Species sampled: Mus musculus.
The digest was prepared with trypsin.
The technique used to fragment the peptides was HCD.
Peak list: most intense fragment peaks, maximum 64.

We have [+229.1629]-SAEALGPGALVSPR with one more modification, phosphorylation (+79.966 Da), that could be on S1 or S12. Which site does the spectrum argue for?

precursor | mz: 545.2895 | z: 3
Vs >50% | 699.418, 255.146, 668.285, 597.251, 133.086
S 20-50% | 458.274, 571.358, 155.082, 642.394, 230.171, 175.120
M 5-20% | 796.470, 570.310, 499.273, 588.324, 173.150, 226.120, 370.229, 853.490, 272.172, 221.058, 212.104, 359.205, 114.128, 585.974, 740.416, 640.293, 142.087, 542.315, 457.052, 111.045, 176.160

The site that agrees with b3 at 597.251, b4 at 668.285 and y7 at 699.418 is S1 and not S12. Site: S1. Peptide: [+229.1629]-S[+79.9663]AEALGPGALVSPR.

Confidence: 99%
Ion assignments: int. GP at 155.082, y1 at 175.120, int. GPG at 212.104, int. PGA at 226.120, cleaved tag at 230.171, y2-NH3 at 255.146, y2 at 272.172, y3 at 359.205, b2-H3PO4 at 370.229, y4 at 458.274, b3-H3PO4 at 499.273, b4-H3PO4 at 570.310, y5 at 571.358, b3 at 597.251, a4 at 640.293, y6 at 642.394, b4 at 668.285, y7 at 699.418, b6-H3PO4 at 740.416, y8 at 796.470, y9 at 853.490